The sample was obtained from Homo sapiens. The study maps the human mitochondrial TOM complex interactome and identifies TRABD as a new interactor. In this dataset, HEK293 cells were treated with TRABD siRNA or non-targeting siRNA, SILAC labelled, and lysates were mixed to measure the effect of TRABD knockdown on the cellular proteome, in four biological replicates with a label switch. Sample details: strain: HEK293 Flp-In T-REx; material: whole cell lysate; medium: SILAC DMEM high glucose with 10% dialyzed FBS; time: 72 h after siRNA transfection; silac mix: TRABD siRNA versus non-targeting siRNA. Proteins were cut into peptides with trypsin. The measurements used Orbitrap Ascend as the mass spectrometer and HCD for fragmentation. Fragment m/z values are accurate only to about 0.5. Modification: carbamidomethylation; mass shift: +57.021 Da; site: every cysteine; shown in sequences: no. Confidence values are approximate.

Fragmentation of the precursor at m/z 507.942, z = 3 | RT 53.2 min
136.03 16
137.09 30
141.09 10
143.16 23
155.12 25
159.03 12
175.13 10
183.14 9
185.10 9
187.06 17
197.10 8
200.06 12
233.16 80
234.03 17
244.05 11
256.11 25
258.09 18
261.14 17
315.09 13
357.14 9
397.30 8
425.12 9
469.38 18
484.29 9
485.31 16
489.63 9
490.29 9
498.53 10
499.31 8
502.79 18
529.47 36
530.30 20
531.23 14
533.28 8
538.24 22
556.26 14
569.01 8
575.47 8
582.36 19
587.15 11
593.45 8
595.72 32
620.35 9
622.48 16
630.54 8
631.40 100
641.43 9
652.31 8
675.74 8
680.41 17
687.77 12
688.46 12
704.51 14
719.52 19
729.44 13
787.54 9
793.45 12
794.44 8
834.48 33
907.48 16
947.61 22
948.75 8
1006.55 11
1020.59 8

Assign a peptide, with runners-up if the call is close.
* FIADQLDHLNVTK[+8.0142] (confident, 99%)

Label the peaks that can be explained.
137.09 = y1-H2O+ | 155.12 = y1+ | 233.16 = a2+ | 256.11 = y2+ | 261.14 = b2+ | 469.38 = y4+ | 529.47 = y9-H2O++ | 538.24 = y9++ | 575.47 = b10-H2O++ or b5+ | 582.36 = y5+ | 595.72 = y10++ | 631.40 = y11++ | 719.52 = y6+ | 834.48 = y7+ | 947.61 = y8+ | 948.75 = y8+ M+1

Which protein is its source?
Large ribosomal subunit protein mL63 (MRPL57, Q9BQC6), residues 87 to 99.

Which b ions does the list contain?
b2.

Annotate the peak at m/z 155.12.
m/z 155.12 = y1+; the last residue (K), charge 1+.

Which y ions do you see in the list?
y1, y2, y4, y5, y6, y7, y8, y9, y10 and y11.